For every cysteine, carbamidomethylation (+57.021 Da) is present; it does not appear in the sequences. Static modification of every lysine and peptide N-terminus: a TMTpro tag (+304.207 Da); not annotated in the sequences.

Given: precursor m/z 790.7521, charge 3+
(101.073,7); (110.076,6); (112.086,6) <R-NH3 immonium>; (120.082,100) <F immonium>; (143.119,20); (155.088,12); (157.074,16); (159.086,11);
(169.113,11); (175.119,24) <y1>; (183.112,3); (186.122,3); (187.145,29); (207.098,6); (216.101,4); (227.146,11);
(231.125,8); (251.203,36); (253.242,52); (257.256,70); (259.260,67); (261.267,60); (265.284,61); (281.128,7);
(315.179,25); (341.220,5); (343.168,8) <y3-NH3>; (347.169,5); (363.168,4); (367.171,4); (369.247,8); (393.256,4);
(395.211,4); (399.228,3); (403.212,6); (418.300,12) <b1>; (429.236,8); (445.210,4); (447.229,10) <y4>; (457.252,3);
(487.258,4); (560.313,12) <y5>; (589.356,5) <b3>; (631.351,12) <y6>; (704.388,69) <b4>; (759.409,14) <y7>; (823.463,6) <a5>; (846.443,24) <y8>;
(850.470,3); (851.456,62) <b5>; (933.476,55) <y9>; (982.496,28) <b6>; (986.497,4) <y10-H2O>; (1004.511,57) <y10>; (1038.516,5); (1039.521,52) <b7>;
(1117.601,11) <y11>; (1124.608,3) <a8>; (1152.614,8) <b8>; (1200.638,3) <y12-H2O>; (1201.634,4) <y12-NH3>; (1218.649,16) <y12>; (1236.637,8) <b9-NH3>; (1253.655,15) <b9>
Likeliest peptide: LGNDFMGITLASSQAISNAR, high, 99%
Chemical formula: C95[13C]7H169N27[15N]2O33S
Monoisotopic mass: 2369.2334 Da
Backbone bonds with an ion: 16 of 19
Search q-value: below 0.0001
Protein match: Glyoxalase domain-containing protein 4 (Glod4, G3HTG9)
Position in protein: 82-101
Taxon: Cricetulus griseus
Stretches of unproven order: G2-N3, S17-A19

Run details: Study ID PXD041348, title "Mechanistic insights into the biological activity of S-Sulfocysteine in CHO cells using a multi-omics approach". This sample is of Cricetulus griseus origin. Recorded for this sample: run type: fraction series; strain: CHO-K1 GS; material: cells; extract: tryptic peptides, high pH reversed-phase fraction; fraction: fraction 4. The digest was prepared with trypsin. Acquired on timsTOF Pro.